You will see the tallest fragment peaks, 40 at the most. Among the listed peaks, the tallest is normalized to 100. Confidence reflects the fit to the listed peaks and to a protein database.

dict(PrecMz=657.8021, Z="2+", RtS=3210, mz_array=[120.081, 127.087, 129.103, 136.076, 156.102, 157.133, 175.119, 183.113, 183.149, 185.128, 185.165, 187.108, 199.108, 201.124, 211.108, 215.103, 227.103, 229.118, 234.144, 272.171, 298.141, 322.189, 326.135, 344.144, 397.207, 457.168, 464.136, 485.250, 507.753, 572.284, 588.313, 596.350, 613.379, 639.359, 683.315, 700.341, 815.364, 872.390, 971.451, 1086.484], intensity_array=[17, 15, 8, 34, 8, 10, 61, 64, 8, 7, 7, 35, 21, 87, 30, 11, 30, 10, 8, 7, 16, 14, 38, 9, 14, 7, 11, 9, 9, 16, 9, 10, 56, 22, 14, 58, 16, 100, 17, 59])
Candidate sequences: {"EVDVGDQSYFR": "almost certain, 99%"}
Modifications: none | Elemental formula: C57H83N15O21 | Theoretical neutral mass: 1313.5888 Da | Cleavages seen: 9 of 10 | Protein's organism: Salpingoeca rosetta | Neutral mass: 1313.590 Da | Order taken from the database: E1-V2
Ion assignments: 120.081 F immonium; 136.076 Y immonium; 175.119 y1; 187.108 internal-VD-CO; 201.124 a2; 211.108 b2-H2O; 215.103 internal-VD; 229.118 b2; 322.189 y2; 326.135 b3-H2O; 344.144 b3; 485.250 y3; 572.284 y4; 683.315 y5-NH3; 700.341 y5; 815.364 y6; 872.390 y7; 971.451 y8; 1086.484 y9

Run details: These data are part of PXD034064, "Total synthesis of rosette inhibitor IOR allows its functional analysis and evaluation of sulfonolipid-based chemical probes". Proteins were cut into peptides with trypsin.